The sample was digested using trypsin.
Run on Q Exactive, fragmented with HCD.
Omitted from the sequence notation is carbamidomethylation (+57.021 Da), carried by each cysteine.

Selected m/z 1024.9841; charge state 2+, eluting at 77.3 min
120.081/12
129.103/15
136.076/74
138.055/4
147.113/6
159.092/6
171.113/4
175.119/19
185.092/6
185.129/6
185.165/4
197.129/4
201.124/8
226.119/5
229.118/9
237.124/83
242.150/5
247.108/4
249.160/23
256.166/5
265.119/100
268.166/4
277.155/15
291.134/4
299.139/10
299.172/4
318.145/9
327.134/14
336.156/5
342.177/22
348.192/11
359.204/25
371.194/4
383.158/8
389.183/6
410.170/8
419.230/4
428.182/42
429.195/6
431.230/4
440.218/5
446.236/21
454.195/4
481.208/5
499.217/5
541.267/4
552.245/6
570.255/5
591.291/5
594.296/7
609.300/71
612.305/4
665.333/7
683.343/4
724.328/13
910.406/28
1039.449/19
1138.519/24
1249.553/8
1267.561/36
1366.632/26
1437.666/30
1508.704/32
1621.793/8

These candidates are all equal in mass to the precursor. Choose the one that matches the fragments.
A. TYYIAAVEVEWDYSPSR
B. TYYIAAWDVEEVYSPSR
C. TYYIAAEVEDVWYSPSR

A. b and y ions with a match: 18 for A, 13 for B and 14 for C.

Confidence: confident
Explained peaks:
immonium Y: 136.076
immonium W: 159.092
int. AV: 171.113
y1: 175.119
int. SP: 185.092
int. IA: 185.129
int. VE-CO: 201.124
int. VE: 229.118
a2: 237.124
int. AAV: 242.150
b2-H2O: 247.108
int. YI-CO: 249.160
int. IAA: 256.166
b2: 265.119
int. YI: 277.155
int. YY-CO: 299.139
int. YY: 327.134
y3-NH3: 342.177
int. YIA: 348.192
y3: 359.204
int. AAVE: 371.194
b3-H2O: 410.170
int. YIAA: 419.230
b3: 428.182
int. YYI: 440.218
y4: 446.236
b4: 541.267
y5-H2O: 591.291
b5-H2O: 594.296
y5: 609.300
b5: 612.305
b6-H2O: 665.333
b6: 683.343
y6: 724.328
y7: 910.406
y8: 1039.449
y9: 1138.519
y10-H2O: 1249.553
y10: 1267.561
y11: 1366.632
y12: 1437.666
y13: 1508.704
y14: 1621.793